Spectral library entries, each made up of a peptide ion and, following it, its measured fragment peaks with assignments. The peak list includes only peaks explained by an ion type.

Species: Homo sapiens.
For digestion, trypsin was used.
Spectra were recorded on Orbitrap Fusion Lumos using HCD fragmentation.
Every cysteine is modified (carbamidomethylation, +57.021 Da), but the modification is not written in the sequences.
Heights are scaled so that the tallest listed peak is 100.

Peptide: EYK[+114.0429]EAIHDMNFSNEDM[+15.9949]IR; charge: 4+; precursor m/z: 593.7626
175.118 38 [y_1]
265.117 27 [a_2]
288.203 32 [y_2]
371.241 29 [y_3-CH4SO]
435.239 33 [y_3]
451.228 14 [int EAIH]
486.270 43 [y_4-CH4SO]
498.179 18 [int HDMN]
517.246 10 [b_3-H2O]
527.236 16 [b_12^3]
535.255 14 [b_3]
541.751 36 [b_8-H2O^2]
550.266 97 [y_4]
550.751 11 [b_8^2]
607.273 22 [b_9-H2O^2]
607.771 33 [b_9-NH3^2]
615.312 38 [y_5-CH4SO]
616.286 22 [b_9^2]
661.302 18 [y_5-H2O]
664.293 61 [b_4]
673.297 40 [b_10^2]
679.307 69 [y_5]
729.351 67 [y_6-CH4SO]
737.832 14 [b_11-H2O^2]
746.826 15 [b_11^2]
776.324 36 [y_6-NH3]
793.352 100 [y_6]
863.361 17 [y_7-NH3]
880.393 23 [y_7]
Assignment confidence: 99%